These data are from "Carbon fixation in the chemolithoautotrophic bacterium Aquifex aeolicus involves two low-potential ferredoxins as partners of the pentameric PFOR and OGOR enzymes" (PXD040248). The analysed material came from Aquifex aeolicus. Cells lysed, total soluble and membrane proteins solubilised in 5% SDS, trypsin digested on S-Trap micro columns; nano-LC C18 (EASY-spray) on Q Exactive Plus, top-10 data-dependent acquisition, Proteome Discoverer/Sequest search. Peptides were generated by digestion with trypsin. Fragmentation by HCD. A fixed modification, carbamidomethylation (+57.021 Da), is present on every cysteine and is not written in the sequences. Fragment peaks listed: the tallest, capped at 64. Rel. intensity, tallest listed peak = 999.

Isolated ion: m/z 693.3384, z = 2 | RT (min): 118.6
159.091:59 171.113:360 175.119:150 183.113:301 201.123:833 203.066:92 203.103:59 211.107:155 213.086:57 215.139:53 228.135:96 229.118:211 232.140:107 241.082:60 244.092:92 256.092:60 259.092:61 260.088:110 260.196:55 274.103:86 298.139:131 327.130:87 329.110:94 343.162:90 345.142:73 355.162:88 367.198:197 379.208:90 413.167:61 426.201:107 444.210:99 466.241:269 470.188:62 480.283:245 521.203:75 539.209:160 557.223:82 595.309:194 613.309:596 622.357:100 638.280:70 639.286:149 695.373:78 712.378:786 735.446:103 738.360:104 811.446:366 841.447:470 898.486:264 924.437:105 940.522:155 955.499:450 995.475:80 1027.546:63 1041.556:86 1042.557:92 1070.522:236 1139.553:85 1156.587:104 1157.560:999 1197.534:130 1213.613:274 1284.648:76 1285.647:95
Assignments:
175.119	y1+
232.140	y2+
379.208	y3+
466.241	y4+
613.309	y5+
712.378	y6+
811.446	y7+
898.486	y8+
955.499	y9+
1070.522	y10+
1157.560	y11+
229.118	b2+
1139.553	y11-H2O+
211.107	b2-H2O+
298.139	b3-H2O+
413.167	b4-H2O+
470.188	b5-H2O+
557.223	b6-H2O+
201.123	a2+
203.066	int. SN[Deamidated]
260.088	int. SN[Deamidated]G
Likeliest peptide: EVSN[Deamidated]GSVVFSFGR
Assignment confidence: 0.99
Runners-up: none
Theoretical neutral mass: 1384.6623 Da
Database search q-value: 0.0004
From protein: cysteine desulfurase (nifS2, O66947)
Residues: 354-366
Organism: Aquifex aeolicus
Neutral mass: 1384.662 Da
Order taken from the database: E1-V2